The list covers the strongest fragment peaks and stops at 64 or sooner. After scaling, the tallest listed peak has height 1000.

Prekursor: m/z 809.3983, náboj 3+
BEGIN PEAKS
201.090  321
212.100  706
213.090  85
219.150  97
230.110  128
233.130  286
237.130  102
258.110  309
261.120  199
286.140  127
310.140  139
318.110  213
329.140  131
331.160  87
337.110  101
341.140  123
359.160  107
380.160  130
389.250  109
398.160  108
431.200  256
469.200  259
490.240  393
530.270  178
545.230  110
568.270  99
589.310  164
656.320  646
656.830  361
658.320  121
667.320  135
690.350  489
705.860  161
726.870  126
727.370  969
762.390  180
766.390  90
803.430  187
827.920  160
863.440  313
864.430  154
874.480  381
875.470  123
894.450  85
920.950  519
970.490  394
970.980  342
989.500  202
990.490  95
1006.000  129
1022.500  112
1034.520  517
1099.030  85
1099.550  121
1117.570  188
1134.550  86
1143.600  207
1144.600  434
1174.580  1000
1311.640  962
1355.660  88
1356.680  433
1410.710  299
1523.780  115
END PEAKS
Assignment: GTAEGAVDAMLVHGQDAITVSNGGR
Match probability: 99%
Close rivals: n/a
Modifications: none
Share of listed intensity explained: 62%
From protein: ER membrane protein complex subunit 1 (Emc1, A0A8I5ZYA8)
Measured neutral mass: 2425.173 Da
Residues the ladder does not order: G1-T2, S21-R25
Ion assignments: 1174.58 -> y12 | 1311.64 -> y13 | 212.10 -> b3-18 | 656.32 -> y13^2 | 920.95 -> y18^2 | 1034.52 -> y21^2 | 690.35 -> y7 | 970.49 -> y19^2 | 490.24 -> y5 | 874.48 -> y9 | 863.44 -> y17^2 | 258.11 -> int AEG | 1410.71 -> y14 | 469.20 -> b6-18 | 318.11 -> int DAM | 989.50 -> y10 | 1117.57 -> y11 | 803.43 -> y8 | 762.39 -> y15^2 | 589.31 -> y6 | 705.86 -> y14^2 | 827.92 -> y16^2 | 1006.00 -> y20^2 | 230.11 -> b3 | 286.14 -> int AVD | 341.14 -> b4-18 | 1099.55 -> y11-18 | 1523.78 -> y15 | 398.16 -> b5-18 | 359.16 -> b4 | 568.27 -> b7-18 | 331.16 -> a4 | 1134.55 -> y23^2 | 1099.03 -> y22^2

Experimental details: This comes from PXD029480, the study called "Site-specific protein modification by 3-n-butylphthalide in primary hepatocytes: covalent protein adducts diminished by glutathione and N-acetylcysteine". This sample is of Rattus norvegicus origin. enzyme=trypsin. These spectra were measured on Q Exactive HF-X.